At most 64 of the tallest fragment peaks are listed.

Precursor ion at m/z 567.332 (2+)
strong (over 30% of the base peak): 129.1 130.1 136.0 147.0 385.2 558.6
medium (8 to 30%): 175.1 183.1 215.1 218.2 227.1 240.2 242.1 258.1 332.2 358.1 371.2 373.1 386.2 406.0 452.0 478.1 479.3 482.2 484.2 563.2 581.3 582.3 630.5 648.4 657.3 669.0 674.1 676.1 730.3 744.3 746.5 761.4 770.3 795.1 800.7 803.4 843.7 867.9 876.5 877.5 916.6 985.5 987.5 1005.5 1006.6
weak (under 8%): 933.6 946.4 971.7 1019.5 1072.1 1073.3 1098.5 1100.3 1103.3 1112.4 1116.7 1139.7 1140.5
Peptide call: KEDILGFLAK 99%
Chemical formula: C53H88N12O15 | Calculated mass: 1132.6492 Da | Bond coverage: 8 of 9 | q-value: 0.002 | Observed mass: 1132.649 Da
Annotated peaks: 147.0: y1 | 218.2: y2 | 478.1: y4 | 648.4: y6 | 761.4: y7 | 876.5: y8 | 1005.5: y9 | 258.1: b2 | 373.1: b3 | 803.4: b7 | 916.6: b8 | 987.5: b9 | 129.1: y1-H2O | 240.2: b2-H2O | 581.3: b5-H2O | 558.6: precursor-H2O^2 | 1006.6: y9 iso1

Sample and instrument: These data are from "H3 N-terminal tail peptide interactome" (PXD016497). The origin of the sample is Xenopus laevis. Recorded for this sample: material: egg extract; extract: biotinylated H3.3 N-terminal tail peptide pull-down, streptavidin beads. Digestion: trypsin. The instrument was Orbitrap Fusion, and the fragmentation method was HCD. MS2 resolution: low (0.5 m/z tolerance).